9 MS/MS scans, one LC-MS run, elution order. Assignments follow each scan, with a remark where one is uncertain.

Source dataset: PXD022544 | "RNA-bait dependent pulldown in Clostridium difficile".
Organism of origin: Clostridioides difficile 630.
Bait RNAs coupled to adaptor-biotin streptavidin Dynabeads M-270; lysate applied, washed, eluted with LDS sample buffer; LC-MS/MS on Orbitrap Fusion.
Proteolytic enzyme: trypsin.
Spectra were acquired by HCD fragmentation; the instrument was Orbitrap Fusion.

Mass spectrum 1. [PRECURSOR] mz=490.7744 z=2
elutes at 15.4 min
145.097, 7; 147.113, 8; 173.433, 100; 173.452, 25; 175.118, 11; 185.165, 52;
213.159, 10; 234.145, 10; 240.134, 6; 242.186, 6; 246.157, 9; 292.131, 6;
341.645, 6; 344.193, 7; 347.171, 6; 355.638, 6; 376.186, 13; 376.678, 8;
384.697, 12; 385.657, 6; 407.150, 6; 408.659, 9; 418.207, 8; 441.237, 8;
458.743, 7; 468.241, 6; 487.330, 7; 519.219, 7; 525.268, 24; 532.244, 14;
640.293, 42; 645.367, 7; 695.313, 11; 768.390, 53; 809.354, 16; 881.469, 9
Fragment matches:
147.113 y1
185.165 a2
213.159 b2
234.145 y2
242.186 internal IK
292.131 internal YQ
344.193 y3-H2O
376.186 y6-NH3++
384.697 y6++
441.237 y7++
525.268 y4
640.293 y5
768.390 y6
881.469 y7
Top hit: VIKDYQSK [95%]
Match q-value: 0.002

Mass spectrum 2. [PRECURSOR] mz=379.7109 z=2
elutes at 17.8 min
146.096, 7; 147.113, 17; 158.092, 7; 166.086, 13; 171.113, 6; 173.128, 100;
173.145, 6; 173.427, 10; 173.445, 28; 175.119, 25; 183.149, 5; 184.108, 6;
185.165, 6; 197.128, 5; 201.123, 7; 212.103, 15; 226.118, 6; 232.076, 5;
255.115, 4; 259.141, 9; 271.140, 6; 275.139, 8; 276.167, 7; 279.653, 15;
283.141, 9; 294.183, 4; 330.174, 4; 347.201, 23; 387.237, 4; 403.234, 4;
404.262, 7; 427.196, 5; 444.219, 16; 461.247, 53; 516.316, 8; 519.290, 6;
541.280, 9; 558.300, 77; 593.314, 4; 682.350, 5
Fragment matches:
158.092 y1-NH3
173.128 a2
175.119 y1
184.108 internal PN-CO
201.123 b2
212.103 internal PN
259.141 y2-NH3
271.140 y5-NH3++
276.167 y2
279.653 y5++
283.141 internal PNA
330.174 y3-NH3
347.201 y3
444.219 y4-NH3
461.247 y4
558.300 y5
Top hit: SLPNATR [95%]
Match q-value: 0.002

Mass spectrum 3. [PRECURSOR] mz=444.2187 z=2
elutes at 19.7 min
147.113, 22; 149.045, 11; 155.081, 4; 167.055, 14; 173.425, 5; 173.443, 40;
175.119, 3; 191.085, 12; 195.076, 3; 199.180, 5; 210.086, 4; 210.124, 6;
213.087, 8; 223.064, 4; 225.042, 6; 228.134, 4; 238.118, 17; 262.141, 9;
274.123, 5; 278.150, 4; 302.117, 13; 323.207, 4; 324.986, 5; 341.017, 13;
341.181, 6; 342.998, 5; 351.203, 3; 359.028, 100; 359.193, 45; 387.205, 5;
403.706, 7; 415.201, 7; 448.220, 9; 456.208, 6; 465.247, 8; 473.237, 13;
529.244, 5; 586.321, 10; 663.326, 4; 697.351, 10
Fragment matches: nothing assigned
Top hit: no confident match

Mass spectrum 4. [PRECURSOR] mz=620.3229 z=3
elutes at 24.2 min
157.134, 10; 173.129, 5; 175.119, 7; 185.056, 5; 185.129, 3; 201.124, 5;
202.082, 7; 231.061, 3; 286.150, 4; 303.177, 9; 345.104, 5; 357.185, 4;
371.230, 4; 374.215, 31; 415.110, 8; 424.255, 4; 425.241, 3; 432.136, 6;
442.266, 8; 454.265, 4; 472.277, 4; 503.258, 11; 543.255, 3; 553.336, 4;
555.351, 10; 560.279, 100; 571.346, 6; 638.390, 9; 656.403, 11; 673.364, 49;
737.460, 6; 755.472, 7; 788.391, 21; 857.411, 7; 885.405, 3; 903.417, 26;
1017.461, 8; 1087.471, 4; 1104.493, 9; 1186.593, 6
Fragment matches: nothing assigned
Top hit: unidentified

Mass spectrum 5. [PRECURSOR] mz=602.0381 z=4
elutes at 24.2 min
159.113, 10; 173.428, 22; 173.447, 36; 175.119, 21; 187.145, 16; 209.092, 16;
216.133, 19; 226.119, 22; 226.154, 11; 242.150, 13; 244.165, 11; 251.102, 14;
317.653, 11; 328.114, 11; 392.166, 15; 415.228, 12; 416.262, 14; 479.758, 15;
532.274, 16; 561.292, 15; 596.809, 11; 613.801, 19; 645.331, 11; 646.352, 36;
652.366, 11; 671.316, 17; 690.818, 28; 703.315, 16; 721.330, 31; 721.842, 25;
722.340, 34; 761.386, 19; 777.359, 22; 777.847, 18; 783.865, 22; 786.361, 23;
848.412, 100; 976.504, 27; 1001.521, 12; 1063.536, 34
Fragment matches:
175.119 y1
216.133 internal SK
226.119 b2-NH3
226.154 internal KP
242.150 internal QL
251.102 internal YS
317.653 b5++
392.166 internal PFM(+15.99)
416.262 y3
532.274 y9++
613.801 y10++
646.352 y5
671.316 y11++
703.315 b6-H2O
721.330 b6
721.842 y12++
722.340 y12++ M+1
761.386 y6
777.359 y13-H2O++
777.847 y13-NH3++
786.361 y13++
848.412 y7
976.504 y8
1063.536 y9
Top hit: NKPFM(+15.99)SLETDYSKSDTEQLR [99%]
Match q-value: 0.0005

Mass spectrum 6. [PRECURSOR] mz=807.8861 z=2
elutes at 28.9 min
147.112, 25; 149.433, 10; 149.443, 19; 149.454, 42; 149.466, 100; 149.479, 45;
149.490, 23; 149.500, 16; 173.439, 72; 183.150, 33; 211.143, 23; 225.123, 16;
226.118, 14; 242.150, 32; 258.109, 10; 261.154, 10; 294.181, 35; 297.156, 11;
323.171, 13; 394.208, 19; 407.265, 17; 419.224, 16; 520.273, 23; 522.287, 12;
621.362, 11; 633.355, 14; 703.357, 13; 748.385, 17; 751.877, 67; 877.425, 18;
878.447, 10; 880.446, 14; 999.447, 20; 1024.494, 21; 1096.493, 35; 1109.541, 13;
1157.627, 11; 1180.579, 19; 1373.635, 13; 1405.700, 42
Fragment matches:
147.112 y1
225.123 b2-NH3
242.150 b2
261.154 y2
419.224 y4
520.273 y5
633.355 y6
748.385 y7
877.425 y8
1024.494 y9
1373.635 y12
Top hit: IQEGYFEDITGTNK [99%]
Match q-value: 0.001

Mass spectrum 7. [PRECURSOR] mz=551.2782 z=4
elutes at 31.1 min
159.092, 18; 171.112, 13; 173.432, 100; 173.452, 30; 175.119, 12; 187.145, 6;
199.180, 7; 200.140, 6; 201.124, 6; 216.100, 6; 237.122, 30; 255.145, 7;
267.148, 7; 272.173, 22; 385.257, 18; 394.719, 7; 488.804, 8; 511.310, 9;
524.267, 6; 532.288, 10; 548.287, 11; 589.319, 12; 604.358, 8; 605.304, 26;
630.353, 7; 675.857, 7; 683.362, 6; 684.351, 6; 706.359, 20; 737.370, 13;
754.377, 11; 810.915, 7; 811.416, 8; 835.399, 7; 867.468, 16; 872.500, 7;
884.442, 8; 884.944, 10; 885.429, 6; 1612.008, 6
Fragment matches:
171.112 b2
175.119 y1
737.370 y12++
754.377 y6
810.915 y13++
811.416 y13++ M+1
867.468 y7
884.442 y14++
884.944 y14++ M+1
Top hit: AVTYFFGEEYKLAEEHIR [90%]
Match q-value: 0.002

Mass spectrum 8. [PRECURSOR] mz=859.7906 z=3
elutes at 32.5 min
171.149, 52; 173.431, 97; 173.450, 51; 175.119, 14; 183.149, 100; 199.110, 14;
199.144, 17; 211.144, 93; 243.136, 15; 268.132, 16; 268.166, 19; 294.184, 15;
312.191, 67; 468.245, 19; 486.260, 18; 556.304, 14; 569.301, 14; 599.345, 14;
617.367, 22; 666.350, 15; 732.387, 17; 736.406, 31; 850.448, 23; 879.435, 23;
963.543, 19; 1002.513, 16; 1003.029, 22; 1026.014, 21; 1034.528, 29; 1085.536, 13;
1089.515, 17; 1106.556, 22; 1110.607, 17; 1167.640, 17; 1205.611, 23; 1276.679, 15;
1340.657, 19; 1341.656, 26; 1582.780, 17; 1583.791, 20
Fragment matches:
171.149 a2
199.144 b2
294.184 internal PLT-H2O
312.191 internal PLT
486.260 internal PTSSI
599.345 y5-H2O
617.367 y5
732.387 y6
879.435 y7
1026.014 y18-NH3++
1034.528 y18++
1089.515 y9-NH3
1106.556 y9
1340.657 y11
1341.656 y11 M+1
1582.780 y13
1583.791 y13 M+1
Top hit: VVPLTPTSSILEAYNLM(+15.99)DEKNVK [90%]
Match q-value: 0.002

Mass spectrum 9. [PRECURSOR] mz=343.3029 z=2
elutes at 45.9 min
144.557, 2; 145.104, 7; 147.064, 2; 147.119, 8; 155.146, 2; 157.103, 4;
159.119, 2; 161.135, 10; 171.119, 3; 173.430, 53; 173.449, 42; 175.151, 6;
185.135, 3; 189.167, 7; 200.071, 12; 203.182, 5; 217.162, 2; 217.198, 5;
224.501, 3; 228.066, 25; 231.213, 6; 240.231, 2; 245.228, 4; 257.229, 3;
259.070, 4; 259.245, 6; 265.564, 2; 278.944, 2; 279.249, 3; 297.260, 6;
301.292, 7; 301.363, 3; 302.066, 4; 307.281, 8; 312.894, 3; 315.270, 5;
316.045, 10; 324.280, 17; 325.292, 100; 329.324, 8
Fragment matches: nothing assigned
Top hit: not identified